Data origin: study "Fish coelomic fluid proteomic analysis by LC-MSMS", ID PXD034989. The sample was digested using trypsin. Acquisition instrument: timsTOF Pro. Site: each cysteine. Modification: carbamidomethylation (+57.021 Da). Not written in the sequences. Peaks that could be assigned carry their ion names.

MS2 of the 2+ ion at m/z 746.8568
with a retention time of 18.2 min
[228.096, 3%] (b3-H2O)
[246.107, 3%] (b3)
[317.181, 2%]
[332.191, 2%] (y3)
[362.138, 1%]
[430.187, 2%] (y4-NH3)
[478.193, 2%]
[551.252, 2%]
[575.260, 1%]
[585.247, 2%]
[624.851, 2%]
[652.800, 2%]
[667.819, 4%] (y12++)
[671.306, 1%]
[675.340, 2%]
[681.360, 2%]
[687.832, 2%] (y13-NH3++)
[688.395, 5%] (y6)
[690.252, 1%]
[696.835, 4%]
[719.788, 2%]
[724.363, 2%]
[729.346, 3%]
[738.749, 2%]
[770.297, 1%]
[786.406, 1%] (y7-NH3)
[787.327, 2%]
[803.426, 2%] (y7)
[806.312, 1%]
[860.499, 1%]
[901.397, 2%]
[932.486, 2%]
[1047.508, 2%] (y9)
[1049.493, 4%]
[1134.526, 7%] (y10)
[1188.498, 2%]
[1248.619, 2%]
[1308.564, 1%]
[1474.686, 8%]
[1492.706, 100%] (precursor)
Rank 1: TGSLSDEDKLDNAK (confidence 0.99)
Formula: C60H101N17O27; Mass error: -4.2 ppm; Intensity explained: 69%; Backbone bonds with an ion: 7 of 13; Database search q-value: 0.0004; Measured neutral mass: 1491.699 Da; Residues whose order the peaks leave open: T1-G2, D6-E7, K9-D11, N12-K14